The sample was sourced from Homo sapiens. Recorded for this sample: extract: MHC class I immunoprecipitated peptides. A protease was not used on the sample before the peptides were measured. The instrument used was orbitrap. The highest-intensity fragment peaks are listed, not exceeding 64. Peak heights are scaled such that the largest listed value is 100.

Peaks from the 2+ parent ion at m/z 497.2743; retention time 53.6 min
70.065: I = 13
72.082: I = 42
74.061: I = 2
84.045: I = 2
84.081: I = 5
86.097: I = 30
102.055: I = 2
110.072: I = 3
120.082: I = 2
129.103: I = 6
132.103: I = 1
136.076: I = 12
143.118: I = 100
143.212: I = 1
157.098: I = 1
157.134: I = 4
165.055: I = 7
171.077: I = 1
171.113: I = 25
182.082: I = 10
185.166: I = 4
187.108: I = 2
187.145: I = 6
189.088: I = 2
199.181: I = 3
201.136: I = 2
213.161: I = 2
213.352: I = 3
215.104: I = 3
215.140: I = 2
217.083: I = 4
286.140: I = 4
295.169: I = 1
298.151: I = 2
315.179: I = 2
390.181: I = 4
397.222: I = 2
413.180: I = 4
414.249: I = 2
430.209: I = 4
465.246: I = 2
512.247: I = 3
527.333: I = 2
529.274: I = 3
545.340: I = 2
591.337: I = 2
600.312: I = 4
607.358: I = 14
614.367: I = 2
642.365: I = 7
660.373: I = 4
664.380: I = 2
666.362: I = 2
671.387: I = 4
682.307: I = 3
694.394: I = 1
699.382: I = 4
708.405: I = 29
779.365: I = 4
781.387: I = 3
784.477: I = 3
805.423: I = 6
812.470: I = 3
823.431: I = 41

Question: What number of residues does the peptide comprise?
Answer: 9 residues.

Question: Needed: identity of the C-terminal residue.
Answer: Y, that is, tyrosine.

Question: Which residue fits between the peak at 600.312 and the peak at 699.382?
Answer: Difference 99.070, in line with valine (V) (residue mass 99.068).

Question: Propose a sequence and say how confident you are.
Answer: AVDTGRVLY
Match confidence: 99%
Alternative assignments: none

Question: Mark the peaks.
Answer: 72.082 (V immonium), 74.061 (T immonium), 86.097 (L/I immonium), 136.076 (Y immonium), 143.118 (a2), 171.113 (b2), 182.082 (y1), 185.166 (int(VL-CO)), 187.108 (int(VD-CO)), 189.088 (int(DT-CO)), 213.161 (int(VL)), 215.104 (int(VD)), 217.083 (int(DT)), 286.140 (b3), 295.169 (y2), 315.179 (int(TGR)), 414.249 (int(TGRV)), 430.209 (int(DTGR)), 600.312 (b6), 607.358 (y5), 671.387 (a7), 699.382 (b7), 708.405 (y6), 805.423 (y7-H2O), 812.470 (b8), 823.431 (y7)